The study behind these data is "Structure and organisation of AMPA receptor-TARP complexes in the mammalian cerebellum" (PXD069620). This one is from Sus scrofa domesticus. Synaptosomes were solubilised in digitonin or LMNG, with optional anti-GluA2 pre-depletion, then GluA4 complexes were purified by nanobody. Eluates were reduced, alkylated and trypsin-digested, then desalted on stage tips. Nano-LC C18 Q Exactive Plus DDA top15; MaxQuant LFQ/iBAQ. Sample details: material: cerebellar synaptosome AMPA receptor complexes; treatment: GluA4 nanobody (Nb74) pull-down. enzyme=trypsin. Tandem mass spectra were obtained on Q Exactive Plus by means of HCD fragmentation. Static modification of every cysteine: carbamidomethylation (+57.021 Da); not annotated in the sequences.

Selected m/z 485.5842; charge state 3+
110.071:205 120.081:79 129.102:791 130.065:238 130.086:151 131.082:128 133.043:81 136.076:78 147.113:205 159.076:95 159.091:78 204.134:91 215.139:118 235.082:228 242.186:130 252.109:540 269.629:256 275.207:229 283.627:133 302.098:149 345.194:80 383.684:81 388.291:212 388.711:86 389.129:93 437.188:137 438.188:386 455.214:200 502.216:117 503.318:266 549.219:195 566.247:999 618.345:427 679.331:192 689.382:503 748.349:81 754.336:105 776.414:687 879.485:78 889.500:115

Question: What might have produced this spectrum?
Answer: NHWQLSADDLKK
Probability: 99%
Also possible: none found

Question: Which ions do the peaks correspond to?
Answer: {"y1 +K": 147.11, "y2 +K": 275.21, "y3 +L": 388.29, "y4 +D": 503.32, "y5 +D": 618.35, "y6 +A": 689.38, "y6++": 345.19, "y7 +S": 776.41, "y7++": 388.71, "y8 +L": 889.50, "b2 +NH": 252.11, "b3 +W": 438.19, "b4 +Q": 566.25, "b4++": 283.63, "b5 +L": 679.33, "b6++ +S": 383.68, "y1-H2O": 129.10, "y1-NH3": 130.09, "b2-NH3": 235.08, "b4-NH3": 549.22, "b6-H2O": 748.35, "internal SA-CO": 131.08, "internal SA": 159.08, "internal LK": 242.19, "internal ADD": 302.10, "internal SADD": 389.13, "immonium H": 110.07, "immonium W": 159.09}

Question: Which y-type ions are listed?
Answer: y1, y2, y3, y4, y5, y6, y7 and y8.